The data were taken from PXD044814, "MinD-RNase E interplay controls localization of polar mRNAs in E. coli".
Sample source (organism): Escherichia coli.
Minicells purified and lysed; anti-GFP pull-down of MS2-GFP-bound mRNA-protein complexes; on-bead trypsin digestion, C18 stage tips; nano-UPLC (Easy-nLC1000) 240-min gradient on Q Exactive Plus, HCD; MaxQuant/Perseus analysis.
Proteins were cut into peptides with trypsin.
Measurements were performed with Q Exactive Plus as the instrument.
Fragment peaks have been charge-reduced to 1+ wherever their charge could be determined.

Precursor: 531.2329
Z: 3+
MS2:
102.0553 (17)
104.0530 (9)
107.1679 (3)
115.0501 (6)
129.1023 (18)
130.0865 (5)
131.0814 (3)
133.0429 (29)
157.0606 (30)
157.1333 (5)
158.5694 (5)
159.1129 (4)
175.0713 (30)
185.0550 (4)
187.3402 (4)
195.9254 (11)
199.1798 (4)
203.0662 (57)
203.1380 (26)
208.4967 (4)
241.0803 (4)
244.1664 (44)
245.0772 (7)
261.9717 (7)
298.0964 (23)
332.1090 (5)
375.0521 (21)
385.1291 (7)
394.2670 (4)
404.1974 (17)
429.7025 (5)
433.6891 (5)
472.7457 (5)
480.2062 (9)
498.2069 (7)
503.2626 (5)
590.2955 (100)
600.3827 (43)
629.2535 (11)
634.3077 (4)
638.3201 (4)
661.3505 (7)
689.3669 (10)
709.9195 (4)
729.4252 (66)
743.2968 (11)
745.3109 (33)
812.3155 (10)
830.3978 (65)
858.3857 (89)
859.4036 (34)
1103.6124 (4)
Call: C[Carbamidomethyl]HSIMNC[Carbamidomethyl]VSVC[Carbamidomethyl]PK, probability 99%
Modified residues: carbamidomethylation on C1, carbamidomethylation on C7 and carbamidomethylation on C11
Monoisotopic mass: 1590.6775 Da
Matched intensity: 32%
Cleavages seen: 10 of 12
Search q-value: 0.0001
Marked peaks: y5+ (590.2955); y2+ (244.1664); a1+ (133.0429); b2+ (298.0964); y1-H2O+ (129.1023); y3+ (404.1974); b6+ (743.2968); b5+ (629.2535); y6+ (689.3669); M immonium (104.0530); b4-H2O+ (480.2062); b4+ (498.2069); b3+ (385.1291); y4+ (503.2626); y1-NH3+ (130.0865)